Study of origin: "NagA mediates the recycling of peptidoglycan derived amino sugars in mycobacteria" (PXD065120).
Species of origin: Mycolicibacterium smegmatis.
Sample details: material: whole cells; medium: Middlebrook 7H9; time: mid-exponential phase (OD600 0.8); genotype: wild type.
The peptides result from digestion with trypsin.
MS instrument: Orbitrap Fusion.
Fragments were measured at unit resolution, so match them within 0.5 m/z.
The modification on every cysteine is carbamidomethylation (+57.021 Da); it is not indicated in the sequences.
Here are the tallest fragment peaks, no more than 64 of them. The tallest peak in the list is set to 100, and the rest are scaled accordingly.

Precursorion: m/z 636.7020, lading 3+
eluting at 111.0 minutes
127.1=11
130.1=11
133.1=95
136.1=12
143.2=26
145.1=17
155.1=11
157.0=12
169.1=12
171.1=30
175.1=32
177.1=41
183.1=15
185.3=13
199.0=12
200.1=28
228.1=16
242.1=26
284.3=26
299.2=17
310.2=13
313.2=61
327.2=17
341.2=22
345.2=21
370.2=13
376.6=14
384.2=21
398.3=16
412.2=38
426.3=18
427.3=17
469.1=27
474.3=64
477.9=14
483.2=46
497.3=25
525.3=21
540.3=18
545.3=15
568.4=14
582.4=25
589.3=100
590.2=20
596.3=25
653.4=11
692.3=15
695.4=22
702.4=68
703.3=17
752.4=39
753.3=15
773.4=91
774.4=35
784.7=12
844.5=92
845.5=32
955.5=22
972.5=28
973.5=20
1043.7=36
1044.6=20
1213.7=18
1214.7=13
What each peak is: 175.1 [y1 +R] | 345.2 [y3 +AV] | 474.3 [y4 +E] | 589.3 [y5 +D] | 702.4 [y6 +L] | 773.4 [y7 +A] | 844.5 [y8 +A] | 972.5 [y9 +Q] | 1043.7 [y10 +A] | 1213.7 [y12 +GI] | 692.3 [y14^2 +AV] | 171.1 [b2 +LG] | 284.3 [b3 +I] | 426.3 [b5 +AA] | 525.3 [b6 +V] | 596.3 [b7 +A] | 695.4 [b8 +V] | 752.4 [b9 +G] | 469.1 [b11^2 +IA] | 568.4 [b13^2 +QA] | 398.3 [a5] | 497.3 [a6] | 327.2 [y3-H2O or a4] | 590.2 [y5 isotope] | 703.3 [y6 isotope] | 753.3 [b9 isotope] | 774.4 [y7 isotope] | 845.5 [y8 isotope] | 973.5 [y9 isotope] | 1044.6 [y10 isotope] | 1214.7 [y12 isotope]
Interpretation: LGIAAVAVGIAQAALDEAVR 0.99
PTMs: none | Formula: C84H146N24O26 | Precursor mass error: +0.1 ppm | Explained intensity: 58% | Order not fixed by the main ion series: L1-G2, A18-V19